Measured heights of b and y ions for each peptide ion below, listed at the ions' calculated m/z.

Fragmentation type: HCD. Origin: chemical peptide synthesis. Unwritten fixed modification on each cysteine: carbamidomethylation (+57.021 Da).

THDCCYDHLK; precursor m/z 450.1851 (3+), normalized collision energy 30
147.113  100 "y1",
512.283  63 "y4",
239.114  58 "b2",
675.346  41 "y5",
397.256  27 "y3",
835.377  24 "y6",
514.171  23 "b4",
354.141  23 "b3",
260.197  21 "y2",
674.202  18 "b5",
624.250  16 "y9++",
555.721  15 "y8++",
199.132  14 "y3++",
338.177  12 "y5++",
498.207  12 "y7++",
952.292  11 "b7"

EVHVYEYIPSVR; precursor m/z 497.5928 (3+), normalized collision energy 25
458.272  100 "y4",
920.415  44 "b7",
229.640  28 "y4++",
757.352  19 "b6",
465.246  5 "b4",
1033.499  5 "b8",
361.219  5 "y3",
460.711  4 "b7++",
571.356  3 "y5",
175.119  3 "y1",
628.309  2 "b5",
366.177  1 "b3",
379.179  1 "b6++",
517.253  1 "b8++",
286.182  1 "y5++",
229.118  1 "b2"

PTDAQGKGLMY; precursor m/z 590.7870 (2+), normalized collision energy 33
314.135  100 "b3",
182.081  91 "y1",
668.344  86 "y6",
199.108  83 "b2",
868.452  80 "b9",
313.122  78 "y2",
982.466  67 "y9",
1083.514  63 "y10",
385.172  52 "b4",
513.230  41 "b5",
867.439  41 "y8",
755.368  33 "b8",
698.347  27 "b7",
796.402  26 "y7",
611.322  26 "y5",
500.250  22 "b10++",
999.493  22 "b10",
434.730  20 "b9++",
378.188  14 "b8++",
570.252  13 "b6",
483.227  6 "y4",
491.737  4 "y9++",
542.261  3 "y10++",
349.677  2 "b7++"

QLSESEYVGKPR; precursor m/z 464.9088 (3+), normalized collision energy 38
457.288  100 "y4",
556.357  50 "y5",
719.420  32 "y6",
272.172  28 "y2",
175.119  17 "y1",
935.495  15 "y8",
468.251  11 "y8++",
848.462  9 "y7",
360.214  6 "y6++",
400.267  6 "y3",
576.288  5 "y10++",
278.682  4 "y5++",
242.150  3 "b2"

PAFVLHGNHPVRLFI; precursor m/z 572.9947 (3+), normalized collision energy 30
774.944  100 "y13++",
810.462  90 "y14++",
595.333  70 "y10++",
744.477  62 "y6",
169.097  62 "b2",
651.875  51 "y11++",
701.409  40 "y12++",
316.166  29 "b3",
1052.600  15 "y9",
526.804  13 "y9++",
132.102  13 "y1",
415.234  12 "b4",
372.742  12 "y6++",
881.536  10 "y7",
487.254  9 "b9++",
528.318  6 "b5",
548.355  6 "y4",
441.271  6 "y7++",
1189.659  4 "y10",
995.578  4 "y8"

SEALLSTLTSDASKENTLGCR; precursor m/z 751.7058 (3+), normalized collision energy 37
288.119  100 "b3",
217.082  93 "b2",
720.346  28 "y6",
175.119  24 "y1",
1135.552  21 "y10",
1064.515  20 "y9",
849.388  20 "y7",
1337.611  19 "y12",
1438.659  17 "y13",
719.833  16 "y13++",
401.203  16 "b4",
870.415  13 "y16++",
977.483  11 "y8",
392.171  10 "y3",
606.303  9 "y5",
926.957  9 "y17++",
1250.579  9 "y11",
669.309  8 "y12++",
505.255  7 "y4",
776.375  6 "y14++",
568.280  6 "y10++",
625.793  4 "y11++",
1551.743  3 "y14",
826.899  3 "y15++",
489.245  3 "y8++",
532.761  3 "y9++"

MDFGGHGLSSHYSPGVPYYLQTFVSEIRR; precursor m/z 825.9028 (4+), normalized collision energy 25
963.018  100 "y16++",
836.446  61 "y13++",
1006.534  58 "y17++",
688.788  42 "b13++",
645.272  33 "b12++",
563.740  26 "b11++",
1088.065  26 "y18++",
969.823  18 "y26+++",
815.350  17 "b8",
815.359  17 "b16++",
247.075  14 "b2",
1018.846  13 "y27+++",
642.348  10 "y16+++",
1057.188  9 "y28+++",
914.491  8 "y15++",
557.967  6 "y13+++",
1126.474  6 "b11",
765.825  6 "b15++",
931.808  6 "y24+++",
175.119  5 "y1",
950.816  5 "y25+++",
706.388  4 "y11++",
829.420  4 "y21+++",
737.314  3 "b14++",
1376.569  3 "b13",
867.115  3 "y22+++",
989.415  3 "b10",
222.656  3 "y3++",
771.399  2 "y19+++",
394.143  2 "b3"

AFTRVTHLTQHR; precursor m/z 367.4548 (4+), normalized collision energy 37
541.284  100 "y4",
175.119  79 "y1",
654.368  48 "y5",
440.236  31 "y3",
312.178  26 "y2",
298.163  9 "y7+++",
698.384  9 "y11++",
396.217  7 "y6++",
791.427  6 "y6",
676.378  5 "b6",
156.593  4 "y2++",
219.113  4 "b2",
624.850  2 "y10++",
271.146  2 "y4++",
327.688  1 "y5++",
575.330  1 "b5",
416.902  1 "y10+++",
892.475  1 "y7"

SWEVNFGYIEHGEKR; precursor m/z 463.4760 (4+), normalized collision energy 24
544.778  100 "y9++",
434.735  64 "y7++",
516.267  63 "y8++",
618.312  27 "y10++",
403.161  22 "b3",
274.119  22 "b2",
616.273  18 "b5",
675.333  12 "y11++",
502.230  12 "b4",
313.672  11 "y5++",
412.544  11 "y10+++",
378.193  9 "y6++",
489.278  8 "y4",
626.337  8 "y5",
755.379  8 "y6",
344.514  7 "y8+++",
363.521  6 "y9+++",
290.159  5 "y7+++",
303.214  4 "y2",
175.119  3 "y1",
450.558  2 "y11+++",
868.464  2 "y7"

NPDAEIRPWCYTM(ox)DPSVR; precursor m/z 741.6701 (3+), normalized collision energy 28
458.272  100 "y4",
948.940  60 "y15++",
1006.454  50 "y16++",
848.900  37 "y13++",
913.422  32 "y14++",
792.358  23 "y12++",
720.334  23 "y6",
821.382  16 "y7",
212.103  16 "b2",
714.308  11 "y11++",
984.445  10 "y8",
573.299  9 "y5",
175.119  9 "y1",
411.195  8 "y7++",
398.167  6 "b4",
1054.980  3 "y17++",
1144.476  3 "y9",
492.726  2 "y8++",
796.395  2 "b7",
327.130  2 "b3"

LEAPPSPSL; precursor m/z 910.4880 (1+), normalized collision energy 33
597.324  100 "y6",
316.187  16 "y3",
500.271  9 "y5",
668.361  5 "y7",
243.134  4 "b2",
595.309  3 "b6",
403.219  3 "y4",
314.171  3 "b3",
411.224  1 "b4",
219.134  1 "y2",
508.277  1 "b5",
779.393  1 "b8",
692.361  1 "b7"

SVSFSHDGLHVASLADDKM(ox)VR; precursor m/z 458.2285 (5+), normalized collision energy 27
332.676  100 "y5++",
622.971  92 "b18+++",
622.976  92 "y17+++",
561.285  57 "y10++",
187.108  43 "b2",
610.819  31 "y11++",
593.965  31 "y16+++",
421.223  21 "y3",
275.163  20 "y4++",
525.766  19 "y9++",
453.235  16 "y12+++",
548.279  15 "y15+++",
779.372  12 "y6",
850.409  12 "y7",
549.318  11 "y4",
821.914  10 "y15++",
482.250  9 "y8++",
509.936  8 "y14+++",
425.708  8 "y7++",
274.187  7 "y2",
390.189  7 "y6++",
701.009  7 "y19+++",
175.119  7 "y1",
671.999  7 "y18+++",
679.348  6 "y12++",
664.345  6 "y5",
662.818  5 "b13++",
764.401  5 "y14++",
619.302  4 "b12++",
1121.562  4 "y10",
1050.525  3 "y9"